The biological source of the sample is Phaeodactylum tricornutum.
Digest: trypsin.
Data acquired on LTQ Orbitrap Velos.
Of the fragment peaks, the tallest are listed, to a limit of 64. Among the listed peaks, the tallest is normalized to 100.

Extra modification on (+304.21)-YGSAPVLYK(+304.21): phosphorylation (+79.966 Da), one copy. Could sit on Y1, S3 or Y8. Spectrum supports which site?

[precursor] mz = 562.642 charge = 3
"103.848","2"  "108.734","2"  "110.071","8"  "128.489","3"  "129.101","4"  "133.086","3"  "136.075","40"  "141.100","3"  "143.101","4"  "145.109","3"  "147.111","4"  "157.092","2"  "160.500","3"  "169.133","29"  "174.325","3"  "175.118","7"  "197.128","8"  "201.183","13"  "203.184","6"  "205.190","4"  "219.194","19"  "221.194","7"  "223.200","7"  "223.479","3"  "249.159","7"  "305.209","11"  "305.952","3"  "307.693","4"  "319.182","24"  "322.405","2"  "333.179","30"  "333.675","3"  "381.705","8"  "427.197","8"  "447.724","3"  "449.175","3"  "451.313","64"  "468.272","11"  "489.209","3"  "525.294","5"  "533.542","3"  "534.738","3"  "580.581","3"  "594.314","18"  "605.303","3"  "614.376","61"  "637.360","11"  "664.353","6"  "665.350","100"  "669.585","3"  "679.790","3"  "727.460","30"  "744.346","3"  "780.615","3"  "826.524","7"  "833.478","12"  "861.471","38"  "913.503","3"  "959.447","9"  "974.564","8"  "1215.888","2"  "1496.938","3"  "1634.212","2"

The peptide is (+304.21)-YGS(+79.97)APVLYK(+304.21); the site is S3. S3, not Y1, is consistent with b1 at 468.272 and b2 at 525.294. The ion evidence from y2 at 614.376, y3 at 727.460 and b6 at 959.447 matches a modified S3 and not a modification on Y8.

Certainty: high, 99%
Assignments: 136.075 (imm(Y)); 169.133 (int PV-CO); 197.128 (int PV); 305.209 (intact tag); 307.693 (y2^2); 451.313 (y1); 468.272 (b1); 525.294 (b2); 594.314 (b3-H3PO4); 614.376 (y2); 665.350 (b4-H3PO4); 727.460 (y3); 826.524 (y4); 861.471 (b6-H3PO4); 959.447 (b6)